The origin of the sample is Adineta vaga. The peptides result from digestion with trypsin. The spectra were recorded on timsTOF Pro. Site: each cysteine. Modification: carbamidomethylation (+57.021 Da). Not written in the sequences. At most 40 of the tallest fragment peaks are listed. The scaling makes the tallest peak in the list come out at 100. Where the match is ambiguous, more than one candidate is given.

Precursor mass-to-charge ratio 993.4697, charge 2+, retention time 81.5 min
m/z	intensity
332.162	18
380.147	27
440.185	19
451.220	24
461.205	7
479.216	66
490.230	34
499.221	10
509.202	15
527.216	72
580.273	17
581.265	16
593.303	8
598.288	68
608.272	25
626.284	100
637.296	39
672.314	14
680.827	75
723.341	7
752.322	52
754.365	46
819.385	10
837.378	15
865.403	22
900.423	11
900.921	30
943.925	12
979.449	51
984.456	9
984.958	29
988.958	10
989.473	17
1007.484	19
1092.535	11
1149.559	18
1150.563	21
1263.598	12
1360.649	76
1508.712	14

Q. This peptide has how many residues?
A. Residues: 17.

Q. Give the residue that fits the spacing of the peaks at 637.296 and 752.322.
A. A gap of 115.026 fits aspartate (D), residue mass 115.027.

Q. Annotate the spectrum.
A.
  490.23 y4
  637.30 y5
  752.32 y6
  865.40 y7
  979.45 y8
  1092.54 y9
  1149.56 y10
  1263.60 y11
  1360.65 y12
  680.83 y12 2+
  754.37 y13 2+
  900.42 y15 2+
  943.93 y16 2+
  479.22 b4
  626.28 b5
  723.34 b6
  837.38 b7
  1007.48 b9
  672.31 y12-NH3 2+
  332.16 b3-H2O
  461.21 b4-H2O
  608.27 b5-H2O
  989.47 b9-H2O
  451.22 a4
  598.29 a5
  984.46 precursor-H2O 2+
  984.96 precursor-NH3 2+
  380.15 int(SYE)
  440.19 int(YEF)
  527.22 int(SYEF)
  1150.56 y10 13C

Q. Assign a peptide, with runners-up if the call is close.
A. VSYEFPNGLNLDFGEER - high, 99%